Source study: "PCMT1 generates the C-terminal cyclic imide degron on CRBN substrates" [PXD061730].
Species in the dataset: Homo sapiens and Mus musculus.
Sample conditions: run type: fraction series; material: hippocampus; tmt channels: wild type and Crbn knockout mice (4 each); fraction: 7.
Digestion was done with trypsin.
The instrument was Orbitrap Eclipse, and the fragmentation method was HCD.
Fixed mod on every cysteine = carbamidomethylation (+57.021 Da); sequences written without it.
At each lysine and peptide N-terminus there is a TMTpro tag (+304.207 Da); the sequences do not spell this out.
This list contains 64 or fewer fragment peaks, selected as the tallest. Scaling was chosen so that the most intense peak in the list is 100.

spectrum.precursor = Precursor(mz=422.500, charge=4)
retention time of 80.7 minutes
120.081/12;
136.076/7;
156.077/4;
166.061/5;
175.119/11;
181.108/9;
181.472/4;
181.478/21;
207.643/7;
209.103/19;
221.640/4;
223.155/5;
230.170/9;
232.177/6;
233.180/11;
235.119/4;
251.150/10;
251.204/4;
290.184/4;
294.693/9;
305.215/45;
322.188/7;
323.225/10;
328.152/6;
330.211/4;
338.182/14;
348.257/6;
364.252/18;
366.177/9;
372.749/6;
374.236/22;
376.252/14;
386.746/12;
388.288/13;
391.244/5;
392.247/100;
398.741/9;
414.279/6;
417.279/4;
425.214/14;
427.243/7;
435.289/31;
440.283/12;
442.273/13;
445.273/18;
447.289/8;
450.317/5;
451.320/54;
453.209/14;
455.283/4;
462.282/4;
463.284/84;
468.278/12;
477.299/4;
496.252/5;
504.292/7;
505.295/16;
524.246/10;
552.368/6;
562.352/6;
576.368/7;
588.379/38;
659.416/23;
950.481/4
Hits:
* SALSDLHAHK	secure, 99%
Modifications: only the fixed ones; Elemental formula: C62[13C]14H125N17[15N]4O21; Monoisotopic mass: 1685.9710 Da; Backbone bonds with an ion: 8 of 9; Observed mass: 1685.971 Da; Termini: one end was not made by the enzyme
Annotation:
  181.108 int. HA-CO
  209.103 int. HA
  223.155 int. LH-CO
  251.150 int. LH
  294.693 y2^2
  305.215 cleaved tag
  322.188 int. LHA
  330.211 y3^2
  364.252 a1
  366.177 int. DLH
  392.247 b1
  398.741 y4^2
  435.289 a2
  445.273 b2-H2O
  451.320 y1
  453.209 int. SDLH
  455.283 y5^2
  463.284 b2
  576.368 b3
  588.379 y2
  659.416 y3